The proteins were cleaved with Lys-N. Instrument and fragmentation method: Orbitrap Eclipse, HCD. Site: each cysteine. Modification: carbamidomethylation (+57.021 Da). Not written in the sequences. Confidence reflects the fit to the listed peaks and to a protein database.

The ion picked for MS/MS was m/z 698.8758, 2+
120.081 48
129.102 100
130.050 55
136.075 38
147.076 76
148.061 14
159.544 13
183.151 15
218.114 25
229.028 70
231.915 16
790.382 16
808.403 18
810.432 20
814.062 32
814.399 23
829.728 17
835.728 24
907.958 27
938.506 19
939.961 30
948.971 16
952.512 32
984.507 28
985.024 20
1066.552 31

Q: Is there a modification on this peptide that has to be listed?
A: No.

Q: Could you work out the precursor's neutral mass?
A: M = (m/z − 1.00728) × 2 = 1395.737 Da.

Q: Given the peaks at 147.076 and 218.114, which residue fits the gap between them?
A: gap=71.038; residue=alanine (A); residue mass=71.037

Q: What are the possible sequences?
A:
1. KLIEYYQQLAQ, 99%

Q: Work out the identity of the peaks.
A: 147.076 is y1+ | 130.050 is y1-NH3+ | 136.075 is Imm-Y | 1066.552 is b8+ | 218.114 is y2+ | 810.432 is b6+ | 938.506 is b7+